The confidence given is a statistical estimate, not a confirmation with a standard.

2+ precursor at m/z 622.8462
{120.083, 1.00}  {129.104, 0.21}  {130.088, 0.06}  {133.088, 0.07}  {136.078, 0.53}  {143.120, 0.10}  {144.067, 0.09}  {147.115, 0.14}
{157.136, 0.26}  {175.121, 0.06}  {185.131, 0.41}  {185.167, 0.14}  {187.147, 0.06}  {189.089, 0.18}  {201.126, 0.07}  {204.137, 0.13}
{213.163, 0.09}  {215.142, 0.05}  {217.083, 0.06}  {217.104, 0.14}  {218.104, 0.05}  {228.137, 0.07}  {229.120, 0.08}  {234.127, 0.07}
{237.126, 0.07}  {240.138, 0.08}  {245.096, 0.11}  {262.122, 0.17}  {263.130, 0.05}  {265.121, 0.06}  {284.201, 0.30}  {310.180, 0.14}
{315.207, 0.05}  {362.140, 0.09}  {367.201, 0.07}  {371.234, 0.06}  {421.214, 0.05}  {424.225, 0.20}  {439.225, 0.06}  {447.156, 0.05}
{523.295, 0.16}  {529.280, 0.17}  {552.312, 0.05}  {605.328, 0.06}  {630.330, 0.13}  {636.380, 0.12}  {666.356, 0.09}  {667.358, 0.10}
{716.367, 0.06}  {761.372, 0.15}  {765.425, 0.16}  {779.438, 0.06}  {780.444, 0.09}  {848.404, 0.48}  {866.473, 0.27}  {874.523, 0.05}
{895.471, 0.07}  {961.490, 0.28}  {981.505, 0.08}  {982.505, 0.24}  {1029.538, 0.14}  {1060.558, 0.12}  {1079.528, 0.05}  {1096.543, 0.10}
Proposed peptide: AIVLSMTPQER
Confidence: very strong
Formula: C53H93N15O17S; Calculated mass: 1243.6595 Da; Precursor error: +14.8 ppm; Explained intensity: 26%; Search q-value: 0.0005; Order not fixed by the main ion series: A1-I2, P8-E10
Annotated peaks: 157.136 is a(2); 175.121 is y(1); 185.131 is b(2); 284.201 is b(3); 529.280 is y(4); 630.330 is y(5); 761.372 is y(6); 848.404 is y(7); 961.490 is y(8); 1060.558 is y(9)
Likely interfering peptide: DTYTEIVGYGK/2 at m/z 623.31, with 147.115 is y(1); 204.137 is y(2); 217.083 is b(2); 367.201 is y(3); 424.225 is y(4); 523.295 is y(5); 636.380 is y(6); 765.425 is y(7); 866.473 is y(8); 1029.538 is y(9)

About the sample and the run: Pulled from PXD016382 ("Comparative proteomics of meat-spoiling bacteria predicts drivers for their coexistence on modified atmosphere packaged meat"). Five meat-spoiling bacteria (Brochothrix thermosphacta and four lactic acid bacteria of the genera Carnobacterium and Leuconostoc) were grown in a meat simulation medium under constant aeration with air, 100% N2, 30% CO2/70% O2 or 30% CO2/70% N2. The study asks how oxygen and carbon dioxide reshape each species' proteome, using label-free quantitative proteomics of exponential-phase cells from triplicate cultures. Sample details: material: bacterial cells; medium: meat simulation medium; time: exponential growth phase. Proteolysis was carried out with trypsin. The measurements used Q Exactive HF-X as the mass spectrometer and HCD for fragmentation.